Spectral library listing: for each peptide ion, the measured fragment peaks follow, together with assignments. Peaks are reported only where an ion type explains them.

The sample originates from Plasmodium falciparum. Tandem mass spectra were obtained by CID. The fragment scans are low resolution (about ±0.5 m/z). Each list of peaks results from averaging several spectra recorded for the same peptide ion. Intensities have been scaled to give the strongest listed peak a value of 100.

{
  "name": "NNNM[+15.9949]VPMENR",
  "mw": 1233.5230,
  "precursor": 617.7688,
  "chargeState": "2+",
  "mass": [229.06,289.25,326.18,418.21,473.21,490.17,503.66,609.21,646.35,647.34,745.37,746.41,892.36,893.46,946.32,1006.40],
  "ab": [3,6,4,5,4,8,8,47,100,21,16,5,8,3,3,8],
  "annotation": ["b2","y2","b3-17","y3","b4-17","b4","y8^2+","p-18^2+","y5","y5 13C","y6","y6 13C","y7","y7 13C","b8","y8"]
}
Confidence in the match: 98%

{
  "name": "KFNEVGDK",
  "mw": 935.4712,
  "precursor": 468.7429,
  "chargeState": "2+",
  "mass": [262.27,319.31,618.36,661.47,662.38,808.42,809.37],
  "ab": [9,15,18,32,13,100,44],
  "annotation": ["y2","y3","b5","y6","y6 13C","y7","y7 13C"]
}
Confidence in the match: 99%